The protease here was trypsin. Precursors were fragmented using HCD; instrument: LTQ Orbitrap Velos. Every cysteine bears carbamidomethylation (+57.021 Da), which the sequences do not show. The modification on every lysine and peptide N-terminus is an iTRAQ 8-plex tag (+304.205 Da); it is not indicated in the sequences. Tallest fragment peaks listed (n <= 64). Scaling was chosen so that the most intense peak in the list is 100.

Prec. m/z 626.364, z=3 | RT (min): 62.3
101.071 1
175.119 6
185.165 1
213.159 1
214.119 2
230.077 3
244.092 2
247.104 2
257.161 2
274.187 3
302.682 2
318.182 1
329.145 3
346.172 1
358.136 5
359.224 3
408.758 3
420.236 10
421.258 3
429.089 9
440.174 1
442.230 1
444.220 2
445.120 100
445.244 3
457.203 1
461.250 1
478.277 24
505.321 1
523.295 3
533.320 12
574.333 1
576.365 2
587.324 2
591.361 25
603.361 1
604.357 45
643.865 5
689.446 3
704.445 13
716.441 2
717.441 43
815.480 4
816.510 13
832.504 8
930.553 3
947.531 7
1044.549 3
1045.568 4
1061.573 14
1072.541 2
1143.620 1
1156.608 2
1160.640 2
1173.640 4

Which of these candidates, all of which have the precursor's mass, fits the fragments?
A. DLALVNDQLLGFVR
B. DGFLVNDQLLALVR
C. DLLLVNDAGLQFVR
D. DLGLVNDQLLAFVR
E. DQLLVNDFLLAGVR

A: DLALVNDQLLGFVR. Per candidate, the matched b and y ions number 17 for A, 3 for B, 5 for C, 5 for D and 3 for E.

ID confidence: 99%
Fragment assignments: 101.071 imm. Q | 175.119 y1 | 185.165 LV-CO internal | 213.159 LV internal | 214.119 VN internal | 230.077 ND internal | 244.092 DQ internal | 257.161 y2-NH3 | 274.187 y2 | 318.182 LGF internal | 329.145 VND internal | 358.136 NDQ internal | 420.236 b1 | 421.258 y3 | 442.230 LVND internal | 457.203 VNDQ internal | 461.250 y4-NH3 | 478.277 y4 | 533.320 b2 | 574.333 y5-NH3 | 576.365 a3 | 591.361 y5 | 604.357 b3 | 689.446 a4 | 704.445 y6 | 717.441 b4 | 815.480 y7-NH3 | 816.510 b5 | 832.504 y7 | 930.553 b6 | 947.531 y8 | 1044.549 y9-NH3 | 1061.573 y9 | 1143.620 y10-NH3 | 1156.608 b8-NH3 | 1160.640 y10 | 1173.640 b8